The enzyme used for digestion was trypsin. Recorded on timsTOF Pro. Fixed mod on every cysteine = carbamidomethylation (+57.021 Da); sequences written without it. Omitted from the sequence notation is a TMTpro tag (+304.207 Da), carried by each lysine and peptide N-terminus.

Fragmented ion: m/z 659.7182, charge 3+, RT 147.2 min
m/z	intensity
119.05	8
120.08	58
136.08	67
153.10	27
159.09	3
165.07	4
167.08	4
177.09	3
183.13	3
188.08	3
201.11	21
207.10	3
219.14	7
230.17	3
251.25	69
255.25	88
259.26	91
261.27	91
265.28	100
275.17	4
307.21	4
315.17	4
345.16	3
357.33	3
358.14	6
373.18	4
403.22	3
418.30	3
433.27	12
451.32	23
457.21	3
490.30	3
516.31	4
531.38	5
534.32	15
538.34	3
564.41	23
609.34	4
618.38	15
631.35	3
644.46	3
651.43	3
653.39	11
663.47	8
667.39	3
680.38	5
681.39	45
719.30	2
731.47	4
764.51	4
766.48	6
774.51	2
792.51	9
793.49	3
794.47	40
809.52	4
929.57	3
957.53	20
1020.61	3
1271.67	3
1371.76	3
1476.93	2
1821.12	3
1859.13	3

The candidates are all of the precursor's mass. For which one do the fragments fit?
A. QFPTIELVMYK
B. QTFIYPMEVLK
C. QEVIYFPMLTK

The answer is B, QTFIYPMEVLK.

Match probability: 99%
Fragment annotation: 136.08 (Y immonium), 120.08 (F immonium), 681.39 (b3), 794.47 (b4), 564.41 (y2), 451.32 (y1), 957.53 (b5), 534.32 (b2), 433.27 (b1), 653.39 (a3), 792.51 (y4), 663.47 (y3), 766.48 (a4), 358.14 (int(PME)), 516.31 (b2-H2O), 1020.61 (y6), 774.51 (y4-H2O)